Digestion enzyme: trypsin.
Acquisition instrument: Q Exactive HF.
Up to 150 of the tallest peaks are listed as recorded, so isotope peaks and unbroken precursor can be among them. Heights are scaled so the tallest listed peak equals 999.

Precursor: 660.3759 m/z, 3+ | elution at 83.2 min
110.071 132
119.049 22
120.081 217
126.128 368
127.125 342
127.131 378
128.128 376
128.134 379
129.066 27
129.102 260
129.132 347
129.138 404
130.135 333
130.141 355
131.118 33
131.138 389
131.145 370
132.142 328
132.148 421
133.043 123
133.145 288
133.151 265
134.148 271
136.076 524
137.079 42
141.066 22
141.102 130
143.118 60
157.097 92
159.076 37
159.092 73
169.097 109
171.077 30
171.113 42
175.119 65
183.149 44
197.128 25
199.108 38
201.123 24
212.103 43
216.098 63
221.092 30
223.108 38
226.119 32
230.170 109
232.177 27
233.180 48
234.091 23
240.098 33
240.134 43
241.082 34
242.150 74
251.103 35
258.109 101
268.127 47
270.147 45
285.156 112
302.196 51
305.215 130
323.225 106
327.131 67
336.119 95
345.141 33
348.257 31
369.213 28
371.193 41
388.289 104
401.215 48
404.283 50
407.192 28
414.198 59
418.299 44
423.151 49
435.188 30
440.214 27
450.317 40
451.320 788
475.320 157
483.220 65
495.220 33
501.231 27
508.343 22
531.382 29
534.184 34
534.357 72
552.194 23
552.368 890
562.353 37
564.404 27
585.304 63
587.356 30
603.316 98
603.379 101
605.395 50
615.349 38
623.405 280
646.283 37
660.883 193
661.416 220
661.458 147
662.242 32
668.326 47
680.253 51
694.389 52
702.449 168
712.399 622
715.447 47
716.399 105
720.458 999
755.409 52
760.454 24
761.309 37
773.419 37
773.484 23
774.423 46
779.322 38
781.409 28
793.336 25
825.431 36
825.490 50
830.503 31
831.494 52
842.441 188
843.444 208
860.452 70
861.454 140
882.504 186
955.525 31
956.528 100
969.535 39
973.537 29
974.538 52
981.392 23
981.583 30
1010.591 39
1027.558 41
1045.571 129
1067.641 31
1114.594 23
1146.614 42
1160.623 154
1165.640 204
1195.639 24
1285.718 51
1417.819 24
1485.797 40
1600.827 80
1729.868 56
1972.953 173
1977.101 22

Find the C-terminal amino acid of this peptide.
Lysine (K).

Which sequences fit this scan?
{"TPIGSFLGSLASQPATK[TMTpro]": "99%"}

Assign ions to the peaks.
720.458: y4 | 552.368: y2 | 451.320: y1 | 132.148: reporter ion | 129.138: reporter ion | 131.138: reporter ion | 128.134: reporter ion | 127.131: reporter ion | 128.128: reporter ion | 131.145: reporter ion | 126.128: reporter ion | 130.141: reporter ion | 129.132: reporter ion | 127.125: reporter ion | 130.135: reporter ion | 132.142: reporter ion | 133.145: reporter ion | 623.405: y3 | 134.148: reporter ion | 133.151: reporter ion | 120.081: imm. F | 842.441: b9-H2O | 882.504: y15-NH3++ | 702.449: y4-H2O | 305.215: cleaved tag | 141.102: internal-PA-CO | 169.097: internal-PA | 716.399: b7 | 603.316: b6 | 534.357: y2-H2O | 860.452: b9 | 216.098: internal-SQ | 585.304: b6-H2O | 755.409: b8-H2O | 831.494: y5-NH3 | 605.395: y3-H2O | 270.147: internal-PAT | 171.113: a2 | 199.108: b2 | 615.349: internal-PIGSFL | 159.076: internal-AS | 773.419: b8 | 226.119: internal-QP | 955.525: b10-H2O | 830.503: y5-H2O | 973.537: b10 | 369.213: b4 | 201.123: internal-SL | 141.066: internal-AS-H2O

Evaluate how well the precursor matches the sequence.
The expected m/z is 660.3759, making the error -0.1 ppm.

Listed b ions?
b2, b4, b6, b7, b8, b9 and b10.

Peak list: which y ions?
y1, y2, y3 and y4.

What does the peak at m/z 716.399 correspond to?
The annotation at m/z 716.399 is b7, which stands for the first 7 residues (TPIGSFL), charge 1+.